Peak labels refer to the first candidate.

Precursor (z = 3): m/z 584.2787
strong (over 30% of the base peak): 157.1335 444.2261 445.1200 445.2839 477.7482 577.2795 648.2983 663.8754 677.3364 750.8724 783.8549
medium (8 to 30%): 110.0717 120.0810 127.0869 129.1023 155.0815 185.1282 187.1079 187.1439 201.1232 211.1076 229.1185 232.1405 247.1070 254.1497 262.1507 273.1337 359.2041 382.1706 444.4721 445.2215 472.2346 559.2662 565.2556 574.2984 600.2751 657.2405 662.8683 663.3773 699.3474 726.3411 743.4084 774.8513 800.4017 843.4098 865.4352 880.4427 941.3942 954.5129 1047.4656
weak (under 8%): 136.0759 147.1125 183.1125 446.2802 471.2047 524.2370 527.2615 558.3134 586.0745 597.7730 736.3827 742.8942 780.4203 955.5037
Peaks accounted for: y2 232.1405, y10 1047.4656, y10^2+ 524.2370, y11^2+ 597.7730, y12^2+ 648.2983, y14^2+ 726.3411, y15^2+ 783.8549, b2 185.1282, y15-H2O^2+ 774.8513, a2 157.1335, F immonium 120.0810
Sequences that fit: {"AIDGVTFSEGDKSPDGR": "90%"}
Modified residues: none | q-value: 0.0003 | Source protein: Neural cell adhesion molecule 2 (Ncam2, Q6RKB3) | Taxon: Rattus norvegicus | Measured neutral mass: 1749.814 Da | Order not shown by the fragments: A1-I2, G4-V5, S8-D15, G16-R17

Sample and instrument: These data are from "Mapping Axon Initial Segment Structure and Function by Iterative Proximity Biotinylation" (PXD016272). The origin of the sample is Rattus norvegicus. Sample details: strain: Sprague-Dawley; material: primary hippocampal neurons; extract: streptavidin pull-down of biotinylated proteins. Digested with trypsin. The fragmentation method was HCD.